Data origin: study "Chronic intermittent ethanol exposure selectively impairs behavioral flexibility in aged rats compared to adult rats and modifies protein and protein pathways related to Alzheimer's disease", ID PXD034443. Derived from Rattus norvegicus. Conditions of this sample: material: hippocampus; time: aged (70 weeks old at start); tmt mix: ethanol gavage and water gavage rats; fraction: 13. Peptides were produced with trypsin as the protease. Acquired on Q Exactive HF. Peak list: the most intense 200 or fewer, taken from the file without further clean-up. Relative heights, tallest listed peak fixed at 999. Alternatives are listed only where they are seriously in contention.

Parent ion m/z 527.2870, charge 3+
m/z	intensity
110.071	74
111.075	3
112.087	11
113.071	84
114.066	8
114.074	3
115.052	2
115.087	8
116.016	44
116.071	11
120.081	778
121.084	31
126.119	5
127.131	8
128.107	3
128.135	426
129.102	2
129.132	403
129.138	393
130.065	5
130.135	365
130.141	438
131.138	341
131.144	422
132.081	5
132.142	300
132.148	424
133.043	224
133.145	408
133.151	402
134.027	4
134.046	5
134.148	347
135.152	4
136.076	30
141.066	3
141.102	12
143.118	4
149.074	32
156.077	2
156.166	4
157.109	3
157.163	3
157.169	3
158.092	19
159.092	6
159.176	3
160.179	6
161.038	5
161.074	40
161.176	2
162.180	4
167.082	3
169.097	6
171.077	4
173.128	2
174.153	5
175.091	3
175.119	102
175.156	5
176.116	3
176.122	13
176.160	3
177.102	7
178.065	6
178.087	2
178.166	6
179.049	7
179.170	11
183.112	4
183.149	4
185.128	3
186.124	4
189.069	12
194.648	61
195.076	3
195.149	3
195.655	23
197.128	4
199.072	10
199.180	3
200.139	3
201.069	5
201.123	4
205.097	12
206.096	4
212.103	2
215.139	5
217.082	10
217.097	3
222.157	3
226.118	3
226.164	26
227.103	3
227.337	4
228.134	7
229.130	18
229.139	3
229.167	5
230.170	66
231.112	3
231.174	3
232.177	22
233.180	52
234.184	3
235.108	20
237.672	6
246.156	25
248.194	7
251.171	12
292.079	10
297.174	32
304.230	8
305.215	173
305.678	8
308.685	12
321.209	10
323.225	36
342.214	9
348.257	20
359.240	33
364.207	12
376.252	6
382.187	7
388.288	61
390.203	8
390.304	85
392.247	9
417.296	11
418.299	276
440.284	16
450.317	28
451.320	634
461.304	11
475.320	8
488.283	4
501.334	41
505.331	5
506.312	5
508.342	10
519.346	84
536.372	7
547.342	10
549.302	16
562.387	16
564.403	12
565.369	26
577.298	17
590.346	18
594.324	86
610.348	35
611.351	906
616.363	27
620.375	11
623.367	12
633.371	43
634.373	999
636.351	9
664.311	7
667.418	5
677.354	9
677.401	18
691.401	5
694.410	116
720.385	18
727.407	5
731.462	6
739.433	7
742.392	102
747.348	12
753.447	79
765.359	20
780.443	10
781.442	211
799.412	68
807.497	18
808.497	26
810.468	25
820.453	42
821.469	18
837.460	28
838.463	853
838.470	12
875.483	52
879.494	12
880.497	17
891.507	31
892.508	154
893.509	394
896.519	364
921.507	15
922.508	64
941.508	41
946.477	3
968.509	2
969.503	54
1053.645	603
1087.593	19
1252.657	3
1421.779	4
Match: (tmtpro)-ITDFGMC(cam)K(tmtpro) (prob. 0.99)
Chemical formula: C57[13C]14H116N12[15N]4O19S2
Theoretical neutral mass: 1578.8395 Da
Precursor mass error: -0.2 ppm
Intensity explained: 74%
Backbone bonds with an ion: 7 of 7
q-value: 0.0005
Protein: Protein kinase C gamma type (Prkcg, P63319)
Protein positions: 496-503
Protein's organism: Rattus norvegicus
Precursor neutral mass: 1578.839 Da
Interpreted peaks:
- 634.37: b3
- 611.35: y2
- 838.46: b5
- 120.08: F immonium
- 451.32: y1
- 130.14: reporter ion
- 128.14: reporter ion
- 132.15: reporter ion
- 131.14: reporter ion
- 133.15: reporter ion
- 129.13: reporter ion
- 133.15: reporter ion
- 129.14: reporter ion
- 130.14: reporter ion
- 134.15: reporter ion
- 131.14: reporter ion
- 132.14: reporter ion
- 418.30: b1
- 133.04: C(cam) immonium
- 781.44: b4
- 305.22: tag ion
- 742.39: y3
- 594.32: y2-NH3
- 390.30: a1
- 519.35: b2
- 753.45: a4
- 799.41: y4
- 969.50: b6
- 820.45: b5-H2O
- 501.33: b2-H2O
- 941.51: a6
- 161.07: internal GM-CO
- 121.08: F immonium iso1
- 616.36: b3-H2O
- 226.16: y1^2
- 810.47: a5
- 189.07: internal GM
- 205.10: internal FG
- 292.08: internal MC(cam)
- 199.07: internal TD-H2O
- 217.08: internal TD
- 127.13: reporter ion
- 177.10: internal FG-CO
- 126.12: reporter ion
- 135.15: reporter ion
- 946.48: y5